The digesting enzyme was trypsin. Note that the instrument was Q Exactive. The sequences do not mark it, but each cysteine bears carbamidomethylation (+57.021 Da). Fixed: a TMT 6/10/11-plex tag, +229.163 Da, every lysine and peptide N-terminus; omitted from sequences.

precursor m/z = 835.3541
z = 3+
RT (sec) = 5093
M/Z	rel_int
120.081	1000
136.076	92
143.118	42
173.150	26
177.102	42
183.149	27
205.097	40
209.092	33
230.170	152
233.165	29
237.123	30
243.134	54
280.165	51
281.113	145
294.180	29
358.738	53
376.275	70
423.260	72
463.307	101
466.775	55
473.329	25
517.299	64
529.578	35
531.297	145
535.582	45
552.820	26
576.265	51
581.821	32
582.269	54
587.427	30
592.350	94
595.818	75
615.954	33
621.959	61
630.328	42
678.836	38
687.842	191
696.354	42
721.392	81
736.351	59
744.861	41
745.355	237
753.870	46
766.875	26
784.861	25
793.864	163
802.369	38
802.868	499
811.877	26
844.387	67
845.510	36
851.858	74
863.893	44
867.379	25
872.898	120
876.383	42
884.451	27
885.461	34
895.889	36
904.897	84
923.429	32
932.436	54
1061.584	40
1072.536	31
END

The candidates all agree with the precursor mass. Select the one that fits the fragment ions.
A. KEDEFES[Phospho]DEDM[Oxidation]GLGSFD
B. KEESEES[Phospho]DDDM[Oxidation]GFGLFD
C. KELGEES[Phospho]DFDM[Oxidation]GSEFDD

Candidate B. Matched b and y ions per candidate: 3 for A, 10 for B and 2 for C.

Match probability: 99%
Fragment annotation: Imm-F 120.081 | b10-H3PO4 2+ 802.868 | b9-H3PO4 2+ 745.355 | b8-H3PO4 2+ 687.842 | cleaved tag 230.170 | y2 281.113 | b5 2+ 531.297 | b12-H3PO4 2+ 904.897 | b6 2+ 595.818 | b10 2+ 851.858 | b3 2+ 423.260 | b4 2+ 466.775 | b2 2+ 358.738 | b11-H3PO4 2+ 876.383 | b7-H3PO4 2+ 630.328 | GF-CO internal 177.102 | b5 1061.584 | GF internal 205.097 | b3 845.510 | b1 587.427